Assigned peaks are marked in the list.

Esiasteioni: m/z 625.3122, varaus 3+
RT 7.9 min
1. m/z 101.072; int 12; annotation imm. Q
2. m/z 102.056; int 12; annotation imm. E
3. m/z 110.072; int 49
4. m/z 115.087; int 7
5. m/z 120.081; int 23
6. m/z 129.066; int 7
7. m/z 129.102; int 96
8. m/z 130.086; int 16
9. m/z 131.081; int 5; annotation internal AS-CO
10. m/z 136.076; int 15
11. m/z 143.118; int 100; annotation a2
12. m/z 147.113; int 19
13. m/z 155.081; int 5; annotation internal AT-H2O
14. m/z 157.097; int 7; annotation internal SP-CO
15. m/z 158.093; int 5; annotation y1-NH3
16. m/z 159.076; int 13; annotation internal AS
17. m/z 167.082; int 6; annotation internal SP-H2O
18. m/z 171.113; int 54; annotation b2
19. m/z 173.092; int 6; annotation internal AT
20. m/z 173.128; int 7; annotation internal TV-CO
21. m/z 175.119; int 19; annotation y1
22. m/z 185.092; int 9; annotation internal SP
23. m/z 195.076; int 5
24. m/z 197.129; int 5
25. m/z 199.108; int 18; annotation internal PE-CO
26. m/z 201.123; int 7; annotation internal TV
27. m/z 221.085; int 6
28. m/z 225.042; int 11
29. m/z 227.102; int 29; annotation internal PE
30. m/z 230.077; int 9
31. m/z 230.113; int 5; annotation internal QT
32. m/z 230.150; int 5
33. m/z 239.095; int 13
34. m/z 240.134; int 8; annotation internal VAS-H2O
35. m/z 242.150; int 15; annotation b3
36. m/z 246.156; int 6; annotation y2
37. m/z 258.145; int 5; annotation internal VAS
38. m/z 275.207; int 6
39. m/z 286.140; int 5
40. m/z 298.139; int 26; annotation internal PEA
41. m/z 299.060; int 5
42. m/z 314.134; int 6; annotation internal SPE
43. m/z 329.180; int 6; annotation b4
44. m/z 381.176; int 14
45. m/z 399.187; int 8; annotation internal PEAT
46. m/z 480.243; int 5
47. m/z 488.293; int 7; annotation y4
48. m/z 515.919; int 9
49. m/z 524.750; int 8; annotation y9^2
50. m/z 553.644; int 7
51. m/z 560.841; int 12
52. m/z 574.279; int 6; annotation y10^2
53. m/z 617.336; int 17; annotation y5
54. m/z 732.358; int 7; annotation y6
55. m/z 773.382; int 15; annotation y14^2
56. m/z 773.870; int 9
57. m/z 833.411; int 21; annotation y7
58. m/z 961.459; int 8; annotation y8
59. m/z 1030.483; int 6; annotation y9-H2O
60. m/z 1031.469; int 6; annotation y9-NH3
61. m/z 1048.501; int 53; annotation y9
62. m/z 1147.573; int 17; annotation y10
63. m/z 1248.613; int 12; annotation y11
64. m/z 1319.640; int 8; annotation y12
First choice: AVASPEATVSQTDENKAR (99%)
Modifications: none | Precursor mass error: -1.6 ppm | Bond coverage: 14 of 17 | Neutral mass: 1872.915 Da | Order taken from the database: A1-V2, P5-E6, N15-K16

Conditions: The sample derives from Homo sapiens. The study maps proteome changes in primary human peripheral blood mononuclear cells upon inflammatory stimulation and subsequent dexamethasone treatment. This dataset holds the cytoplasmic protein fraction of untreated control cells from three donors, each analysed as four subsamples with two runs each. Sample details: material: peripheral blood mononuclear cells; treatment: untreated control; extract: cytoplasmic proteins; method: LC-MS/MS, Q Exactive. For digestion, trypsin was used. Precursors were fragmented using HCD.